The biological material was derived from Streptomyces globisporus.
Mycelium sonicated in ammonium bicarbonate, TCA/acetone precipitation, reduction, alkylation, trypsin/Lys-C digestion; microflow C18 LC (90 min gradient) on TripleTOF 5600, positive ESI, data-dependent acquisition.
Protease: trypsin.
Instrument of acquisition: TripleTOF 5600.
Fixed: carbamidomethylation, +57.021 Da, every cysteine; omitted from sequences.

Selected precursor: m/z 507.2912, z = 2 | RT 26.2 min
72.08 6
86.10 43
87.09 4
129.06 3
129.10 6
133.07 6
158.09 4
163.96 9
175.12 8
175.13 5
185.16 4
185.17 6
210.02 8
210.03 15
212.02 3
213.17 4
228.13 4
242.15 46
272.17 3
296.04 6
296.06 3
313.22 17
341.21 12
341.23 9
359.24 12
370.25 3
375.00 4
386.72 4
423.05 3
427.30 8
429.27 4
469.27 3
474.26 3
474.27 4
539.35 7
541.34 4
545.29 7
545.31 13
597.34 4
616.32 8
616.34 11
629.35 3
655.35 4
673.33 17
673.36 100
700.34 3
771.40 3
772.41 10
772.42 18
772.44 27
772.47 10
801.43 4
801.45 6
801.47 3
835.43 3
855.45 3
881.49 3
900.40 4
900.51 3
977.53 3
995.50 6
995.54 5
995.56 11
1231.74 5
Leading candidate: AGLVGAADLAR
Probability correct: 0.99
PTMs: none
Elemental formula: C43H76N14O14
Precursor error: +1.3 ppm
Cleavages seen: 7 of 10
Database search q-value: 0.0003
Precursor neutral mass: 1012.568 Da
Order not fixed by the main ion series: A1-G2, L9-R11
Peaks accounted for: 359.24: y3, 474.27: y4, 545.31: y5, 616.34: y6, 673.36: y7, 772.44: y8, 386.72: y8(2+), 129.06: b2, 242.15: b3, 341.21: b4, 469.27: b6, 655.35: b8, 158.09: y1-NH3, 228.13: int VGA, 72.08: Imm-V, 86.10: Imm-L/I